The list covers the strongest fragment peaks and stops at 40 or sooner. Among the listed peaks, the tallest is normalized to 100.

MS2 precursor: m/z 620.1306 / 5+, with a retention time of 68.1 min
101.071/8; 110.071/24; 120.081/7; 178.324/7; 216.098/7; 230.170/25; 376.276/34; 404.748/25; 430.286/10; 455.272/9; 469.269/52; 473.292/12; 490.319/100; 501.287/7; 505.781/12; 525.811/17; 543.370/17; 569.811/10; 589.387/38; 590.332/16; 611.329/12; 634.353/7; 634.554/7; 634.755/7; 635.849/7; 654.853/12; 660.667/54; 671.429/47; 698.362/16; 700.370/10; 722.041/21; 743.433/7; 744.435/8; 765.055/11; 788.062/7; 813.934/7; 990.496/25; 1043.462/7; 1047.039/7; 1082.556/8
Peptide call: (+229.16)-K(+72.02)IQHELEEAEERADIAESQVNK(+229.16)
Match confidence: 35%
Close rivals: (+229.16)-K(+72.02)LQHELEEAEERADIAESQVNK(+229.16) (confidence 35%)
The sequence fits with Ile and with Leu.
Measured neutral mass: 3095.617 Da
Peak labels (best match): 101.071 imm(Q), 110.071 imm(H), 216.098 internal SQ, 230.170 cleaved tag, 376.276 y1, 404.748 b4++, 430.286 b1, 469.269 b5++, 473.292 y2-NH3, 490.319 y2, 525.811 b6++, 543.370 b2, 589.387 y3, 590.332 b7++, 654.853 b8++, 660.667 b14+++, 671.429 b3, 698.362 b15+++, 722.041 b16+++, 765.055 b17+++, 990.496 b14++, 1047.039 b15++, 1082.556 b16++

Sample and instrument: The specimen is from Mus musculus. Tissue proteins extracted, trypsin digested, TMT 10-plex labeled and pooled; acetyl-lysine immunoaffinity enrichment, then TiO2 phosphopeptide enrichment of flow-through; 2D nanoLC-MS/MS on Dionex UltiMate 3000 with Orbitrap Fusion Lumos, MS2 quantification. Experimental condition: strain: C57BL/6J; material: quadriceps muscle; extract: TiO2 phosphopeptide enrichment (acetyl-lysine flow-through); sex: male; mixed groups: young, aged, aged + Corylin, pooled reference. The peptides result from digestion with trypsin. Instrument: Orbitrap Fusion Lumos.